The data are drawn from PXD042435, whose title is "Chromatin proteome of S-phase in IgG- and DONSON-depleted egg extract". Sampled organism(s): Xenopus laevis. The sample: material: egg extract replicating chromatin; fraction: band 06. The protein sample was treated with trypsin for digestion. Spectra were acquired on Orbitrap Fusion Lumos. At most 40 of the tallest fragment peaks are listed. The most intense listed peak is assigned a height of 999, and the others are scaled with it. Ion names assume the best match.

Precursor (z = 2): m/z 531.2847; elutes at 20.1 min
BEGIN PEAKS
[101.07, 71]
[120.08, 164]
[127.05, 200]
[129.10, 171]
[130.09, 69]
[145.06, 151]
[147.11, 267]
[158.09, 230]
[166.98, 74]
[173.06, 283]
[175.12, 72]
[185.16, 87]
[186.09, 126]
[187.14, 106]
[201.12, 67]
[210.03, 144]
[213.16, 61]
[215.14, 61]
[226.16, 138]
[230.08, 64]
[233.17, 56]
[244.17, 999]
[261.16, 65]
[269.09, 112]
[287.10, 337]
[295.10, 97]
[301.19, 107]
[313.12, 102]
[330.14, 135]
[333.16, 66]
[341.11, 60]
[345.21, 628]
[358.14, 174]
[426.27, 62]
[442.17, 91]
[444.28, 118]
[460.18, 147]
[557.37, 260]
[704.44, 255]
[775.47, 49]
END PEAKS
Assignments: 147.11: y1 | 244.17: y2 | 345.21: y3 | 444.28: y4 | 557.37: y5 | 704.44: y6 | 775.47: y7 | 173.06: b2 | 287.10: b3 | 358.14: b4 | 129.10: y1-H2O | 130.09: y1-NH3 | 226.16: y2-H2O | 426.27: y4-H2O | 269.09: b3-H2O | 341.11: b4-NH3 | 145.06: a2 | 330.14: a4 | 158.09: int. NA-CO | 185.16: int. LV-CO | 186.09: int. NA | 201.12: int. VT | 213.16: int. LV | 230.08: int. DN | 233.17: int. FL-CO | 261.16: int. FL | 333.16: int. NAF | 120.08: imm(F)
Best candidate: GDNAFLVTPK
Conf.: 0.99
Theoretical neutral mass: 1060.5553 Da; Intensity explained: 81%; Cleavages seen: 8 of 9; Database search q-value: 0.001; Order taken from the database: G1-D2